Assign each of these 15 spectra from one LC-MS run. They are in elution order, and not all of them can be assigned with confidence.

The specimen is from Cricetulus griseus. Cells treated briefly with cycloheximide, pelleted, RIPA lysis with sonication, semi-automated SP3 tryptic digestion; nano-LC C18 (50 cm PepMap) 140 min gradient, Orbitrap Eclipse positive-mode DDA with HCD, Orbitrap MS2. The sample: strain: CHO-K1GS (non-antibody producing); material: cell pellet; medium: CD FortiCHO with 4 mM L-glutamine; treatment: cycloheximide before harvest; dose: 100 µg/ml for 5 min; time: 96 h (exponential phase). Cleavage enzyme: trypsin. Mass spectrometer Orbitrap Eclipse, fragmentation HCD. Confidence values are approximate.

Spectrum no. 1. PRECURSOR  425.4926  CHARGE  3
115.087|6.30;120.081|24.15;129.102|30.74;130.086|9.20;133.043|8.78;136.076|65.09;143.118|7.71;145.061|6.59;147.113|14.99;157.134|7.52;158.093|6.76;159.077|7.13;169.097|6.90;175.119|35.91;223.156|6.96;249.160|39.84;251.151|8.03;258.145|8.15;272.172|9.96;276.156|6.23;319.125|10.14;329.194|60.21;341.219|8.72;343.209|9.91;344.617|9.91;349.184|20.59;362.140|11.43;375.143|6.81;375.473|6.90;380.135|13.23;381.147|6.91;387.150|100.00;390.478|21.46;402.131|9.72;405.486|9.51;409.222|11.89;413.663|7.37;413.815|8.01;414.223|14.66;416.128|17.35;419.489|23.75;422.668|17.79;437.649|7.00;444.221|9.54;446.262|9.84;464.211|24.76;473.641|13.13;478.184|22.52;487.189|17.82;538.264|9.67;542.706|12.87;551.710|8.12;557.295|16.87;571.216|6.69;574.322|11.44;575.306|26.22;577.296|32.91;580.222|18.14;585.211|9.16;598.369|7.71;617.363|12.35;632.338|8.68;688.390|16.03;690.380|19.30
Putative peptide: DGEEAGAYDGPR, carrying a calcium ion in place of two protons (+37.947 Da) at an undetermined site (fairly confident)
Matched peaks: [(175.119, "y1+ +R"), (272.172, "y2+ +P"), (329.194, "y3+ +G"), (387.150, "y7++"), (422.668, "y8++ +A"), (487.189, "y9++ +E"), (551.710, "y10++ +E"), (580.222, "y11++ +G"), (158.093, "y1-NH3+"), (413.663, "y8-H2O++"), (478.184, "y9-H2O++"), (542.706, "y10-H2O++"), (571.216, "y11-H2O++"), (145.061, "a2+"), (419.489, "precursor-H2O+++"), (136.076, "Y immonium")]

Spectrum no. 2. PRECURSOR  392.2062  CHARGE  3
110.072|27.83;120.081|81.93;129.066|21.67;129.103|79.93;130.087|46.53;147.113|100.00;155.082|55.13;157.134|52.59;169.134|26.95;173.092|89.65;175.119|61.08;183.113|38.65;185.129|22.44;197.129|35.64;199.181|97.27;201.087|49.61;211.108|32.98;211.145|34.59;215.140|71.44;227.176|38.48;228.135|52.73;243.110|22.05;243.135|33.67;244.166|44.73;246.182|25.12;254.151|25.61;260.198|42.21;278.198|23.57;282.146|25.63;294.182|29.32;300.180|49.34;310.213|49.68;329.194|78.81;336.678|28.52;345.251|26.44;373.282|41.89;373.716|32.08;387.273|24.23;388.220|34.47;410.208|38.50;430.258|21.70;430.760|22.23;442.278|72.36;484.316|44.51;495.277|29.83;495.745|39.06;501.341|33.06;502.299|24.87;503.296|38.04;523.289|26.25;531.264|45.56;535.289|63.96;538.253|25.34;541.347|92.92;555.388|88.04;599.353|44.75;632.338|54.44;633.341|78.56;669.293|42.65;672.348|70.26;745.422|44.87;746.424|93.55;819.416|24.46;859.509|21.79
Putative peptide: LAGNFHFSGPK (leaning)
Matched peaks: [(147.113, "y1+ +K"), (244.166, "y2+ +P"), (388.220, "y4+ +SG"), (535.289, "y5+ +F"), (672.348, "y6+ +H"), (336.678, "y6++"), (819.416, "y7+ +F"), (410.208, "y7++"), (495.745, "y9++ +GN"), (531.264, "y10++ +A"), (185.129, "b2+ +LA"), (129.103, "y1-H2O+"), (130.087, "y1-NH3+"), (157.134, "a2+"), (243.110, "internal-AGN"), (110.072, "H immonium"), (120.081, "F immonium")]

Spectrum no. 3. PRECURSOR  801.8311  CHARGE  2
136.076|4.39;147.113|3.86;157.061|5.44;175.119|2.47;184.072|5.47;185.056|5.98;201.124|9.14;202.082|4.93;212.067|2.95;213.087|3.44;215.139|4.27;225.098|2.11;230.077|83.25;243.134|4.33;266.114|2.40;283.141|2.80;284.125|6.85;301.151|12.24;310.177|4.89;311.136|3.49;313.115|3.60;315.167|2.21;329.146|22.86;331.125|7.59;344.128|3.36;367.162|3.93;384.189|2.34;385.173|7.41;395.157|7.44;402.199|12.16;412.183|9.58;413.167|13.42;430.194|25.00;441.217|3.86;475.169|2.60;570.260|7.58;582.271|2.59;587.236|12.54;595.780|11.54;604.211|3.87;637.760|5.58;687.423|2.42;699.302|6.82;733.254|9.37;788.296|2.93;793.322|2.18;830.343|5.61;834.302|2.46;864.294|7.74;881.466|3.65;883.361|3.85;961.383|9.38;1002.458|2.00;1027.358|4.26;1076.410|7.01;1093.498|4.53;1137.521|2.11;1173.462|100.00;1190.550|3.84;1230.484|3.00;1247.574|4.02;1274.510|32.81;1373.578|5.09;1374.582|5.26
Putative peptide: NN(deam)VTPDMMEEMYK (leaning); or N(deam)NVTPDMMEEMYK (doubtful)
Same sequence; the site is what is uncertain.
Matched peaks, taking the likeliest candidate: [(147.113, "y1+ +K"), (310.177, "y2+ +Y"), (441.217, "y3+ +M"), (570.260, "y4+ +E"), (699.302, "y5+ +E"), (830.343, "y6+ +M"), (961.383, "y7+ +M"), (1076.410, "y8+ +D"), (1173.462, "y9+ +P"), (587.236, "y9++"), (1274.510, "y10+ +T"), (637.760, "y10++"), (1373.578, "y11+ +V"), (230.077, "b2+ +NN(deam)"), (329.146, "b3+ +V"), (430.194, "b4+ +T"), (212.067, "b2-H2O+"), (311.136, "b3-H2O+"), (412.183, "b4-H2O+"), (413.167, "b4-NH3+"), (202.082, "a2+"), (301.151, "a3+"), (402.199, "a4+"), (793.322, "precursor-NH3++"), (201.124, "internal-VT"), (213.087, "internal-PD"), (344.128, "internal-PDM"), (475.169, "internal-PDMM"), (604.211, "internal-PDMME"), (733.254, "internal-PDMMEE"), (136.076, "Y immonium"), (1374.582, "y11+ iso1")]

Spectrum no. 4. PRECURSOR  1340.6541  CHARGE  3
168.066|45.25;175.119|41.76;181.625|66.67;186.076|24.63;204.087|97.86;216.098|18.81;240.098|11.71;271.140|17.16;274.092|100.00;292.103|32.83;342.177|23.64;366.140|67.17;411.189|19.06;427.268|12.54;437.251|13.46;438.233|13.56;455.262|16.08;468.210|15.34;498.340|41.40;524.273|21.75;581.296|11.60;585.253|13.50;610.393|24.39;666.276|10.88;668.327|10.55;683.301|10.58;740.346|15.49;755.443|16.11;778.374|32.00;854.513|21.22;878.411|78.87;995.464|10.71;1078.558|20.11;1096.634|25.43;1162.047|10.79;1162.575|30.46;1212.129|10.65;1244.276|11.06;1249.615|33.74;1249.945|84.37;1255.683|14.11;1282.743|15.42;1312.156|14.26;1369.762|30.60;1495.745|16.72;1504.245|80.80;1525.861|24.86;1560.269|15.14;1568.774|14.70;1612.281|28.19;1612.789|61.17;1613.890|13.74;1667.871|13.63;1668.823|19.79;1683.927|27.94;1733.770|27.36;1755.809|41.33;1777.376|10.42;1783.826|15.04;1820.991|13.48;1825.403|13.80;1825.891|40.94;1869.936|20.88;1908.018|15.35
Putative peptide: NTGPPSEISEPATDAEVSEAESHASGVSSVLEVQEPIIR via the M+1 peak (confident)
Intensity explained: 49%; Protein's organism: Cricetulus griseus
Matched peaks: [(175.119, "y1+ +R"), (498.340, "y4+ +PII"), (755.443, "y6+ +QE"), (854.513, "y7+ +V"), (1096.634, "y9+ +LE"), (1282.743, "y11+ +SV"), (1369.762, "y12+ +S"), (1525.861, "y14+ +GV"), (1683.927, "y16+ +AS"), (1820.991, "y17+ +H"), (1908.018, "y18+ +S"), (1162.575, "y22++"), (1212.129, "y23++ +V"), (1312.156, "y25++ +AE"), (1504.245, "y29++"), (1568.774, "y30++ +E"), (1612.281, "y31++ +S"), (1668.823, "y32++ +I"), (1825.403, "y35++ +PSE"), (1249.615, "y36+++ +P"), (216.098, "b2+ +NT"), (683.301, "b7+"), (1495.745, "y29-NH3++"), (1560.269, "y30-NH3++"), (666.276, "b7-NH3+"), (778.374, "b8-H2O+"), (411.189, "internal-PPSE"), (524.273, "internal-PPSEI"), (585.253, "internal-PATDAE"), (1249.945, "y36+++ iso1"), (1612.789, "y31++ iso1"), (1825.891, "y35++ iso1")]

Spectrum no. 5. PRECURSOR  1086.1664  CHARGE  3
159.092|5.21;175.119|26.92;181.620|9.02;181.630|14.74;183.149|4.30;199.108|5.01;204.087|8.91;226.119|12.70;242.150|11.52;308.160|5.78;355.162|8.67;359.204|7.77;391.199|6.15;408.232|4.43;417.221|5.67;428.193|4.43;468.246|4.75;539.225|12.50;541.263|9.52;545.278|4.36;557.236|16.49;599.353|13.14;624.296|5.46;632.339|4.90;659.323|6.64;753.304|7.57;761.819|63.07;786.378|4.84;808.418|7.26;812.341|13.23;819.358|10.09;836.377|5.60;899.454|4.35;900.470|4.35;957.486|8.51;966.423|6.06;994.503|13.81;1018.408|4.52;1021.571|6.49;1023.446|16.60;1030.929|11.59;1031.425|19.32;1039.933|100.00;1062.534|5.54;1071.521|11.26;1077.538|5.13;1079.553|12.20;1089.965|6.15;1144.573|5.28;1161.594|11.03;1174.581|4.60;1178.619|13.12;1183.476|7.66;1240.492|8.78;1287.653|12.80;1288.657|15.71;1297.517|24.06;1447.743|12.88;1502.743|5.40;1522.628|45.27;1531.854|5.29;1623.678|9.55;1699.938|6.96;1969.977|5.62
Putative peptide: LQLNYLGNYVPN(deam)GWTPQGGC(cam)GFC(cam)NQNQR (fairly confident)
Intensity explained: 64%; Protein's organism: Cricetulus griseus
Matched peaks: [(175.119, "y1+ +R"), (417.221, "y3+ +NQ"), (545.278, "y4+ +Q"), (659.323, "y5+ +N"), (819.358, "y6+ +C(cam)"), (966.423, "y7+ +F"), (1023.446, "y8+ +G"), (1183.476, "y9+ +C(cam)"), (1240.492, "y10+ +G"), (1297.517, "y11+ +G"), (1522.628, "y13+ +PQ"), (761.819, "y13++"), (1623.678, "y14+ +T"), (812.341, "y14++"), (1039.933, "y18++"), (242.150, "b2+ +LQ"), (632.339, "b5+ +LNY"), (1079.553, "b9+"), (1178.619, "b10+ +V"), (753.304, "y13-NH3++"), (1030.929, "y18-H2O++"), (1031.425, "y18-NH3++"), (1062.534, "b9-NH3+"), (1161.594, "b10-NH3+"), (199.108, "internal-TP"), (226.119, "internal-PQ"), (391.199, "internal-LNY"), (557.236, "internal-PN(deam)GWT"), (159.092, "W immonium")]

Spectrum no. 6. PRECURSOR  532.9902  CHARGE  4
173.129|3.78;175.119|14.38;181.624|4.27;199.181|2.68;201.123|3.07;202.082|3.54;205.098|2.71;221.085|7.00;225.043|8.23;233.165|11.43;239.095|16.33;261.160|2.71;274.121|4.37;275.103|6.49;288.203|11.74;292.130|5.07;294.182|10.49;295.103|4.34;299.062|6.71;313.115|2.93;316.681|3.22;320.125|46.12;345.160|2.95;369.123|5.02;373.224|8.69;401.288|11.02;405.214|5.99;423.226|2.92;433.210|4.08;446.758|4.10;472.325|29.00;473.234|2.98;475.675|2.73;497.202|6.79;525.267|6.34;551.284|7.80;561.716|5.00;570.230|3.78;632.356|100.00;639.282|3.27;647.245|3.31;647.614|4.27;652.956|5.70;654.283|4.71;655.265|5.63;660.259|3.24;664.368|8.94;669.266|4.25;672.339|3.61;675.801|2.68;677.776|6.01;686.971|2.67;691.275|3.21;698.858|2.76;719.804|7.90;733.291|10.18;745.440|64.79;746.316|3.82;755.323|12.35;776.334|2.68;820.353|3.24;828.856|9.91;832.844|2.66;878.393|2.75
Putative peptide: ATSNVFAMFDQSQIQEFK, carrying a calcium ion in place of two protons (+37.947 Da) at an undetermined site (tentative)
Matched peaks: [(294.182, "y2+ +FK"), (423.226, "y3+ +E"), (551.284, "y4+ +Q"), (664.368, "y5+ +I"), (654.283, "y10++"), (719.804, "y11++ +M"), (755.323, "y12++ +A"), (828.856, "y13++ +F"), (878.393, "y14++ +V"), (473.234, "b5+"), (405.214, "y3-H2O+"), (746.316, "y12-H2O++")]

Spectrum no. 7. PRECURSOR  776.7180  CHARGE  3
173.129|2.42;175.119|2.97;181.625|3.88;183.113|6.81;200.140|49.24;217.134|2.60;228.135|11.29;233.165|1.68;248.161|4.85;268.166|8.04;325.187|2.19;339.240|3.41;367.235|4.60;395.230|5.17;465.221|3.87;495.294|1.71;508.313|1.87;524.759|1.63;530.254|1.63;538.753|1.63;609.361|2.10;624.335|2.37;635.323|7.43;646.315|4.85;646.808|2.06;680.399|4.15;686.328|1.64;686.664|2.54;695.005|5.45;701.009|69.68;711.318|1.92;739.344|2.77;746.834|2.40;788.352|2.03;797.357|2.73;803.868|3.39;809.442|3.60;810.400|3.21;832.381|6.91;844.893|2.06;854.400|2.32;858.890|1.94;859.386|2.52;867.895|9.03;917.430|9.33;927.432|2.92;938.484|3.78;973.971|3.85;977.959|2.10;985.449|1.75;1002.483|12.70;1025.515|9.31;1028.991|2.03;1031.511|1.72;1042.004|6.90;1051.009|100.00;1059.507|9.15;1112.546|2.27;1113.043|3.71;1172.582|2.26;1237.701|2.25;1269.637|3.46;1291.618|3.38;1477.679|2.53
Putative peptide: NLPGLVQEGEPFSEEATLFTK with a sodium ion in place of a proton (+21.982 Da); the site is not settled (fairly confident)
Matched peaks: [(248.161, "y2+ +TK"), (395.230, "y3+ +F"), (508.313, "y4+ +L"), (609.361, "y5+ +T"), (680.399, "y6+ +A"), (809.442, "y7+ +E"), (938.484, "y8+ +E"), (1025.515, "y9+ +S"), (1172.582, "y10+ +F"), (1269.637, "y11+ +P"), (635.323, "y11++"), (1477.679, "y13+ +GE(na)"), (739.344, "y13++"), (803.868, "y14++ +E"), (867.895, "y15++ +Q"), (917.430, "y16++ +V"), (973.971, "y17++ +L"), (1002.483, "y18++ +G"), (1051.009, "y19++ +P"), (701.009, "y19+++"), (228.135, "b2+ +NL"), (325.187, "b3+ +P"), (495.294, "b5+ +GL"), (1059.507, "b10+"), (858.890, "y15-H2O++"), (859.386, "y15-NH3++"), (1042.004, "y19-H2O++"), (200.140, "a2+"), (1031.511, "a10+"), (268.166, "internal-LPG"), (367.235, "internal-PGLV"), (624.335, "internal-PGLVQE")]

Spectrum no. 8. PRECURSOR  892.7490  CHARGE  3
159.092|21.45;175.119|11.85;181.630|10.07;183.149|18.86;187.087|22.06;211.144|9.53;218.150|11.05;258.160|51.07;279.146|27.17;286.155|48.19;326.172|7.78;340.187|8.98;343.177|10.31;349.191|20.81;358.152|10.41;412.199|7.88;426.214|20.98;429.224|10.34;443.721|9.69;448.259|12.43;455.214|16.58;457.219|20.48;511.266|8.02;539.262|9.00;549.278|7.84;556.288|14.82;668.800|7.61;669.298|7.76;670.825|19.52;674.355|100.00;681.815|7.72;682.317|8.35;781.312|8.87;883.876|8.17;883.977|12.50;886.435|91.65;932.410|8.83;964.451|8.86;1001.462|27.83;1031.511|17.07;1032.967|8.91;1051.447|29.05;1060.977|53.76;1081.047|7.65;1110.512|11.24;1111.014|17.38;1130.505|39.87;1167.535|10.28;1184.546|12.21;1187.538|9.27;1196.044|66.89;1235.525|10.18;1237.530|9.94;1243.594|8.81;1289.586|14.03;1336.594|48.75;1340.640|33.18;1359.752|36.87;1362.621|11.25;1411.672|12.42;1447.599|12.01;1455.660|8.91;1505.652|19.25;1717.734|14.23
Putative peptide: VWGNVGTVEWADPIEDPDPEVMAK, carrying a sodium ion in place of a proton (+21.982 Da) at an undetermined site (fairly confident)
Matched peaks: [(218.150, "y2+ +AK"), (349.191, "y3+ +M"), (448.259, "y4+ +V"), (674.355, "y6+ +PE"), (886.435, "y8+ +PD"), (443.721, "y8++"), (1001.462, "y9+ +D"), (1130.505, "y10+ +E"), (1243.594, "y11+ +I"), (1340.640, "y12+ +P"), (670.825, "y12++"), (1455.660, "y13+ +D"), (932.410, "y16++ +E(na)WA"), (1060.977, "y19++ +GTV"), (1110.512, "y20++ +V"), (1167.535, "y21++ +N"), (1196.044, "y22++ +G"), (286.155, "b2+ +VW"), (343.177, "b3+ +G"), (457.219, "b4+ +N"), (556.288, "b5+ +V"), (964.451, "b9+"), (1336.594, "b12+ +WAD"), (1187.538, "y22-NH3++"), (539.262, "b5-NH3+"), (258.160, "a2+"), (429.224, "a4+"), (183.149, "internal-PI-CO"), (211.144, "internal-PI"), (326.172, "internal-DPI"), (340.187, "internal-PIE"), (358.152, "internal-WGN"), (455.214, "internal-DPIE"), (159.092, "W immonium"), (1111.014, "y20++ iso1")]

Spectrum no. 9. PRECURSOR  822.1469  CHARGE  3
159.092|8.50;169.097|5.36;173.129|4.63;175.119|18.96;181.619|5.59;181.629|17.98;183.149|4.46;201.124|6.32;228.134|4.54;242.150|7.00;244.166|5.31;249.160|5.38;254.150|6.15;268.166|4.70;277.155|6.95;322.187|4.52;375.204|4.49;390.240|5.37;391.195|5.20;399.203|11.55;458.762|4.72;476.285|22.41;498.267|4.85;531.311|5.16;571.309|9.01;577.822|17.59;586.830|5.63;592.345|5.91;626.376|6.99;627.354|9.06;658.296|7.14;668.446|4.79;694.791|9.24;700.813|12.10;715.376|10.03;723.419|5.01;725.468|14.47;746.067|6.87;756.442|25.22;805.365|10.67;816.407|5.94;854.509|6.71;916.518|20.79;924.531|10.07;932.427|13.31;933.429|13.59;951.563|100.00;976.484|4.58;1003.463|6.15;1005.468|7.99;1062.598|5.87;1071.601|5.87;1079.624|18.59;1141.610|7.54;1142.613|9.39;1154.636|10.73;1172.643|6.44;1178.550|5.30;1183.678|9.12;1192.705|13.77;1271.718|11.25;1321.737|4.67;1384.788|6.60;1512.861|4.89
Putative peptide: GGIFKPGVPAFTVLQPEGPLAVLR via the M+1 peak (confident)
Intensity explained: 56%
Matched peaks: [(175.119, "y1+ +R"), (668.446, "y6+"), (725.468, "y7+ +G"), (854.509, "y8+ +E"), (951.563, "y9+ +P"), (476.285, "y9++"), (1079.624, "y10+ +Q"), (1192.705, "y11+ +L"), (228.134, "b3+ +GGI"), (375.204, "b4+ +F"), (756.442, "b8+"), (924.531, "b10+ +PA"), (1071.601, "b11+ +F"), (1172.643, "b12+ +T"), (586.830, "b12++"), (1271.718, "b13+ +V"), (1512.861, "b15+ +LQ"), (1062.598, "y10-NH3+"), (531.311, "y10-H2O++"), (1154.636, "b12-H2O+"), (577.822, "b12-H2O++"), (627.354, "b13-H2O++"), (169.097, "internal-PA"), (173.129, "internal-TV-CO"), (201.124, "internal-TV"), (242.150, "internal-LQ"), (254.150, "internal-PGV"), (268.166, "internal-VPA")]

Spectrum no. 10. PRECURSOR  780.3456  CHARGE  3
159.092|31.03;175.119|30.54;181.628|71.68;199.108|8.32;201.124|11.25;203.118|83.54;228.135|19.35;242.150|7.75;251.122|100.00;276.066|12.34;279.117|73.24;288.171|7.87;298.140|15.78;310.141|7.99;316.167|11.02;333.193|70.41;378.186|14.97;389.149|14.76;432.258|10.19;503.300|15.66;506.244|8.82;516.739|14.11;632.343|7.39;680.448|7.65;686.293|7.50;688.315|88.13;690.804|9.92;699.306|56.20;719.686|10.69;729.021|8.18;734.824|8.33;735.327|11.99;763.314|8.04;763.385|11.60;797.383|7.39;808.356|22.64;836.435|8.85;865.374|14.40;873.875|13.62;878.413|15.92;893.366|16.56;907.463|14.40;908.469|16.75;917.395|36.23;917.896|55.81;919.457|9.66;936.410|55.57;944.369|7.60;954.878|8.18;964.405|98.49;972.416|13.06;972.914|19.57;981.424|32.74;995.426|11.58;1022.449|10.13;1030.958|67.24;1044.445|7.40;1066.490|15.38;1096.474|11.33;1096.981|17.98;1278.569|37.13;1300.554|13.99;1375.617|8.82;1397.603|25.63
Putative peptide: FMVQSMFAPPDTSDMEAVWK plus a sodium ion in place of a proton (+21.982 Da), site not determined (fairly confident)
Protein's organism: Cricetulus griseus
Matched peaks: [(333.193, "y2+ +WK"), (432.258, "y3+ +V"), (503.300, "y4+ +A"), (632.343, "y5+ +E"), (763.385, "y6+ +M"), (878.413, "y7+ +D"), (1066.490, "y9+ +TS"), (1300.554, "y11+ +PD(na)"), (1397.603, "y12+ +P"), (699.306, "y12++"), (734.824, "y13++ +A"), (808.356, "y14++ +F"), (873.875, "y15++ +M"), (917.395, "y16++ +S"), (981.424, "y17++ +Q"), (1030.958, "y18++ +V"), (1096.474, "y19++ +M"), (279.117, "b2+ +FM"), (378.186, "b3+ +V"), (506.244, "b4+ +Q"), (316.167, "y2-NH3+"), (972.416, "y17-H2O++"), (972.914, "y17-NH3++"), (1022.449, "b9-NH3+"), (251.122, "a2+"), (228.135, "internal-VQ"), (159.092, "W immonium"), (735.327, "y13++ iso1"), (917.896, "y16++ iso1"), (1096.981, "y19++ iso1")]

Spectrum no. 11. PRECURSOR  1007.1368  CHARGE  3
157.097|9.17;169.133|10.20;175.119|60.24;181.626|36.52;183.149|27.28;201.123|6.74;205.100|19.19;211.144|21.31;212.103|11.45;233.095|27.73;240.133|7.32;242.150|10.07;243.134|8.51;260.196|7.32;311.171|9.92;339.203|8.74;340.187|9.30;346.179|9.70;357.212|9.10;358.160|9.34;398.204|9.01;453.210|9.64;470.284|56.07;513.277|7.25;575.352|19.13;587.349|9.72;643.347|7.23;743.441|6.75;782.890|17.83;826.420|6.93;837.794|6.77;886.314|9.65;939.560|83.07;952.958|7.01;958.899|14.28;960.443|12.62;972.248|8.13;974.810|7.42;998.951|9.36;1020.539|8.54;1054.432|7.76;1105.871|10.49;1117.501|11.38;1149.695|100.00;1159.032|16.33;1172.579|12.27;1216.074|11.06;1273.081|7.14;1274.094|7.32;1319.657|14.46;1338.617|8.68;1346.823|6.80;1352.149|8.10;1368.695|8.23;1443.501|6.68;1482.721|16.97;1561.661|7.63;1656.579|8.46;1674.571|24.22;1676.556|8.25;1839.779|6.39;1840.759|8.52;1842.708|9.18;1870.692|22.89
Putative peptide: TMLEDLGMDDEGDDDPVPLPNVNAAILK and a sodium ion in place of a proton (+21.982 Da), position not fixed by the fragments (tentative)
Matched peaks: [(260.196, "y2+ +LK"), (939.560, "y9+"), (470.284, "y9++"), (1149.695, "y11+ +PL"), (575.352, "y11++"), (1159.032, "y22++"), (1273.081, "y24++ +DL"), (233.095, "b2+ +TM"), (346.179, "b3+ +L"), (1674.571, "b15+"), (1870.692, "b17+ +PV"), (205.100, "a2+"), (1842.708, "a17+"), (183.149, "internal-PL-CO"), (211.144, "internal-PL"), (212.103, "internal-PN"), (243.134, "internal-LE"), (311.171, "internal-PNV"), (358.160, "internal-LED")]

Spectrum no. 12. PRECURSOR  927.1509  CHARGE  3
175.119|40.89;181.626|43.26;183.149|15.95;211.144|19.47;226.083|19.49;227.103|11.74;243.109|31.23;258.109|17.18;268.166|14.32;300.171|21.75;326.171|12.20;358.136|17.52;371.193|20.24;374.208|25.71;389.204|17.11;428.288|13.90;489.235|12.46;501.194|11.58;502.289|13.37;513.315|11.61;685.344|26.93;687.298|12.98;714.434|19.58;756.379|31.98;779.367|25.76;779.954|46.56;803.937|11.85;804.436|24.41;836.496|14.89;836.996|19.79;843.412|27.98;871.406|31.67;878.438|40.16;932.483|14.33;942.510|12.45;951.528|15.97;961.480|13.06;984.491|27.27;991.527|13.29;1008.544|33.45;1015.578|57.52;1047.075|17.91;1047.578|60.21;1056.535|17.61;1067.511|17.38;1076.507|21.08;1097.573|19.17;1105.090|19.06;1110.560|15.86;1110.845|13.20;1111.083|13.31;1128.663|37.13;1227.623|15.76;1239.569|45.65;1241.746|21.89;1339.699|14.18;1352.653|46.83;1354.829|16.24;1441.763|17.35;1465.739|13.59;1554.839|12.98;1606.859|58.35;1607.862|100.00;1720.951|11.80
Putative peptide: NQDTLDPIYLPVALELLDAPEHFR (fairly confident)
Intensity explained: 34%
Matched peaks: [(175.119, "y1+ +R"), (685.344, "y5+"), (756.379, "y6+ +A"), (871.406, "y7+ +D"), (984.491, "y8+ +L"), (1097.573, "y9+ +L"), (1339.699, "y11+ +LE"), (1606.859, "y14+ +PVA"), (803.937, "y14++"), (1047.075, "y18++"), (243.109, "b2+ +NQ"), (358.136, "b3+ +D"), (687.298, "b6+ +TLD"), (226.083, "b2-NH3+"), (268.166, "internal-PVA"), (326.171, "internal-LDP"), (374.208, "internal-PIY"), (489.235, "internal-DPIY"), (1607.862, "y14+ iso1")]

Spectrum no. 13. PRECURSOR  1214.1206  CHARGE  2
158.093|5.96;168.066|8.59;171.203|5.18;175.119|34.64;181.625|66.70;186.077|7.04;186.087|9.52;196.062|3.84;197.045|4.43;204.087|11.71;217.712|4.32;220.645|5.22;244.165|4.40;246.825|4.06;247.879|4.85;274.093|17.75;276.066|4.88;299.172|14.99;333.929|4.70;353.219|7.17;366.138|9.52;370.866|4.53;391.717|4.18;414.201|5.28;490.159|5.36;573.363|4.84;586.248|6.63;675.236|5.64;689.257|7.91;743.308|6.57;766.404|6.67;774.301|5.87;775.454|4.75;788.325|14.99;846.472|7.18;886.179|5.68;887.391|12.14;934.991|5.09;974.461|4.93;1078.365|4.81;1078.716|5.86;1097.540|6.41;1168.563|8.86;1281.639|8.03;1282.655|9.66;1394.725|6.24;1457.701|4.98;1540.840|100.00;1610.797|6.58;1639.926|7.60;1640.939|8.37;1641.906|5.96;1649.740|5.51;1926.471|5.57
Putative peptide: NAIDDGCVVPGAGAIEVAMAEALIK (fairly confident)
Intensity explained: 39%; Protein's organism: Cricetulus griseus
Matched peaks: [(573.363, "y5+"), (846.472, "y8+ +AMA"), (1540.840, "y16+"), (1639.926, "y17+ +V"), (186.087, "b2+ +NA"), (299.172, "b3+ +I"), (414.201, "b4+ +D"), (586.248, "b6+ +DG"), (689.257, "b7+ +C"), (788.325, "b8+ +V"), (887.391, "b9+ +V"), (158.093, "a2+"), (276.066, "internal-DGC"), (353.219, "internal-VVPG"), (1640.939, "y17+ iso1")]

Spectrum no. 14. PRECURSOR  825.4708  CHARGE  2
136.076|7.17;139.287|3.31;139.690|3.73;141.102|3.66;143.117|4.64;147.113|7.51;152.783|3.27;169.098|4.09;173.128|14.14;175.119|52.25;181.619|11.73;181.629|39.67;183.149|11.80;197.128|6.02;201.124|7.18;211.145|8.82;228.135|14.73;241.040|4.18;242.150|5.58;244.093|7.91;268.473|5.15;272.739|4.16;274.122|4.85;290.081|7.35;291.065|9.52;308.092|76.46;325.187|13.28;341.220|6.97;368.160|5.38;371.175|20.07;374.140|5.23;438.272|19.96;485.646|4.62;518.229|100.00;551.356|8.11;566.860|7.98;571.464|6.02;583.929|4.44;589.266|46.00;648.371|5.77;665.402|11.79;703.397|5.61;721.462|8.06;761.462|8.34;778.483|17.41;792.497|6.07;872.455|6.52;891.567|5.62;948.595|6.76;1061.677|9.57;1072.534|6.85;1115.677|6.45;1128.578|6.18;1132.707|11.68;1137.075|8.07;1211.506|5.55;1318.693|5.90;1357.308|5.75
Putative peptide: LNLPINIIGLAPLC(cam)E (confident)
Intensity explained: 61%
Matched peaks: [(308.092, "y2+ +C(cam)E"), (518.229, "y4+ +PL"), (589.266, "y5+ +A"), (872.455, "y8+ +IGL"), (228.135, "b2+ +LN"), (341.220, "b3+ +L"), (438.272, "b4+ +P"), (551.356, "b5+ +I"), (665.402, "b6+ +N"), (778.483, "b7+ +I"), (891.567, "b8+ +I"), (948.595, "b9+ +G"), (1061.677, "b10+ +L"), (1132.707, "b11+ +A"), (290.081, "y2-H2O+"), (648.371, "b6-NH3+"), (761.462, "b7-NH3+"), (1115.677, "b11-NH3+"), (141.102, "internal-AP-CO"), (169.098, "internal-AP"), (183.149, "internal-LP-CO"), (211.145, "internal-LP"), (242.150, "internal-GLA"), (274.122, "internal-LC(cam)"), (325.187, "internal-NLP"), (371.175, "internal-PLC(cam)")]

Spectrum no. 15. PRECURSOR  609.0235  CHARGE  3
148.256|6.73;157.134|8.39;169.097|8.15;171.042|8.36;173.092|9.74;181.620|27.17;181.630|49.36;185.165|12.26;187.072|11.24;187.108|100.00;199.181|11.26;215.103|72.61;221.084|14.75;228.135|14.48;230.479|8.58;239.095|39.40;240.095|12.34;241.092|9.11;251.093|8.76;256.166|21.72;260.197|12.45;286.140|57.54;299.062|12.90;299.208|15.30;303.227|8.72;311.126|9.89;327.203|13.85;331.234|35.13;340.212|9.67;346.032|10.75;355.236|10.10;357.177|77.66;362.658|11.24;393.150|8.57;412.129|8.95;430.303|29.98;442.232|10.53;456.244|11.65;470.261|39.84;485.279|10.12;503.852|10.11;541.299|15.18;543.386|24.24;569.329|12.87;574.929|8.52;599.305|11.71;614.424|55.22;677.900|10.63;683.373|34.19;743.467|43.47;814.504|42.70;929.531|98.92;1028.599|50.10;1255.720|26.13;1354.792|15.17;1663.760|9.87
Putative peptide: DVAAIVGGLVDAEALVALK via the M+1 peak (confident)
Intensity explained: 69%; Protein's organism: Cricetulus griseus
Matched peaks: [(260.197, "y2+ +LK"), (331.234, "y3+ +A"), (430.303, "y4+ +V"), (543.386, "y5+ +L"), (614.424, "y6+ +A"), (743.467, "y7+ +E"), (814.504, "y8+ +A"), (929.531, "y9+ +D"), (1028.599, "y10+ +V"), (1255.720, "y13+ +GGL"), (1354.792, "y14+ +V"), (677.900, "y14++"), (215.103, "b2+ +DV"), (286.140, "b3+ +A"), (357.177, "b4+ +A"), (470.261, "b5+ +I"), (569.329, "b6+ +V"), (683.373, "b8+ +GG"), (187.108, "a2+"), (187.072, "internal-DA"), (228.135, "internal-GGL"), (256.166, "internal-AAI"), (327.203, "internal-IVGG"), (355.236, "internal-VAAI")]